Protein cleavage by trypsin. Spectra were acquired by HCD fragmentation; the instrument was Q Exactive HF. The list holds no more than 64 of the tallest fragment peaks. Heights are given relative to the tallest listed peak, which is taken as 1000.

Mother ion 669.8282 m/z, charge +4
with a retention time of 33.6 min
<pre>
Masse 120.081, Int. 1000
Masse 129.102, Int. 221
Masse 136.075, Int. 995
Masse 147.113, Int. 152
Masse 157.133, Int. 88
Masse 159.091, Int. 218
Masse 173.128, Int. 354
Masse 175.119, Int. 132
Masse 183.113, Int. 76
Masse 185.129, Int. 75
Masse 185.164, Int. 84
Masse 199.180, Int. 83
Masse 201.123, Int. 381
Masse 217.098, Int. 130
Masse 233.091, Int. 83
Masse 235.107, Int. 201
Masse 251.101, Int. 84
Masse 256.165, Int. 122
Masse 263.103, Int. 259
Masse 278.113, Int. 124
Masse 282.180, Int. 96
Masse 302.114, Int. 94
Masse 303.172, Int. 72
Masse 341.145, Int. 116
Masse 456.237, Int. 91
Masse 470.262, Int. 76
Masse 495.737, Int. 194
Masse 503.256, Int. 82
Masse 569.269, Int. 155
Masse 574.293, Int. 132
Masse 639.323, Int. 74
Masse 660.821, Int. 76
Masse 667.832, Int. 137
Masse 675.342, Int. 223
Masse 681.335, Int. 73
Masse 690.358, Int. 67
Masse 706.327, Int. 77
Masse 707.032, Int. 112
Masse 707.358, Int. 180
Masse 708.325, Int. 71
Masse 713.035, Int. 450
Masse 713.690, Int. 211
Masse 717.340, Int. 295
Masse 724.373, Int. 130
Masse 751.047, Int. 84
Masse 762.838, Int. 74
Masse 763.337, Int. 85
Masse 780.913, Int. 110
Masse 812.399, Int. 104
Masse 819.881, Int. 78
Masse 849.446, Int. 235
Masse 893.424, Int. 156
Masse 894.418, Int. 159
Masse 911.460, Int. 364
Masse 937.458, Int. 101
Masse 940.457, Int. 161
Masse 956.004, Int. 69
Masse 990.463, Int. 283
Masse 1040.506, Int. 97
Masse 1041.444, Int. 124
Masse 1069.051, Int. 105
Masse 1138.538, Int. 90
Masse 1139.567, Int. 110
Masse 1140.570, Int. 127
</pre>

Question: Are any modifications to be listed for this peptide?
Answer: None to report.

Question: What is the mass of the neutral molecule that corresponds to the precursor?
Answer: With 1.00728 as the proton mass, (m/z − 1.00728) × 4 = 2675.284 Da.

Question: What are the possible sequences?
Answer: FDYNPENVHLIGHSLGAHTAAEAGR 99%

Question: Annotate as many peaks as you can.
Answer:
  175.119 y1
  503.256 y5
  574.293 y6
  675.342 y7
  812.399 y8
  940.457 y10
  1140.570 y12
  639.323 y13++
  667.832 y14++
  724.373 y15++
  780.913 y16++
  849.446 y17++
  956.004 y19++
  1069.051 y21++
  713.035 y21+++
  751.047 y22+++
  263.103 b2
  235.107 a2
  173.128 int SL-CO
  183.113 int SL-H2O
  201.123 int SL
  278.113 int YN
  341.145 int NPE
  690.358 int PENVHL
  120.081 imm. F
  136.075 imm. Y

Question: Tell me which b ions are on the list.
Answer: b2.